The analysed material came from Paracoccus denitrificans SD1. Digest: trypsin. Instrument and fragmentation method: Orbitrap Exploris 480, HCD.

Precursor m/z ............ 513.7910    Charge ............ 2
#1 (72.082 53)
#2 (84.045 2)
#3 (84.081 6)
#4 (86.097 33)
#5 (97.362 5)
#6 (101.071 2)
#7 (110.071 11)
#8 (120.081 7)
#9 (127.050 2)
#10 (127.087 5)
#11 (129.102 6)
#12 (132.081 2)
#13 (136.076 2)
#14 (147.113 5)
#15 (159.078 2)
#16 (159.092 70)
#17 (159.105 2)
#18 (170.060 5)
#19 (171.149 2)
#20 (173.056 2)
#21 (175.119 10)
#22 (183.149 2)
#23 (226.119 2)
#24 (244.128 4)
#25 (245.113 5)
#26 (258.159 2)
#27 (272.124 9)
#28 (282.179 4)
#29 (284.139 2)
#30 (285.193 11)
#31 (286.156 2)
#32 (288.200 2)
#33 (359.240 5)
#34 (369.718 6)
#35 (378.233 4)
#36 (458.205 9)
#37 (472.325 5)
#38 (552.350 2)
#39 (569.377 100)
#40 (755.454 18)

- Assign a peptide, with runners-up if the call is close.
  GDVWPLALR
Confidence in the match: confident

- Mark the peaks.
  72.08: imm V | 86.10: imm L/I | 159.09: imm W | 173.06: b2+ | 175.12: y1+ | 244.13: a3+ | 258.16: VW-CO internal | 272.12: b3+ | 282.18: PLA internal | 284.14: WP internal | 285.19: y5++ | 286.16: VW internal | 288.20: y2+ | 359.24: y3+ | 369.72: y6-NH3++ | 378.23: y6++ | 458.21: b4+ | 472.33: y4+ | 552.35: y5-NH3+ | 569.38: y5+ | 755.45: y6+

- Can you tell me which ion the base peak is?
  Peak m/z 569.377 -> y5+: the last 5 residues (PLALR), charge 1+.

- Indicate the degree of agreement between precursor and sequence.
  Theoretical m/z = 513.7902, thus error = +1.6 ppm.

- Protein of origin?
  EamA domain-containing protein (Pden_0751, A1B019), residues 90 to 98.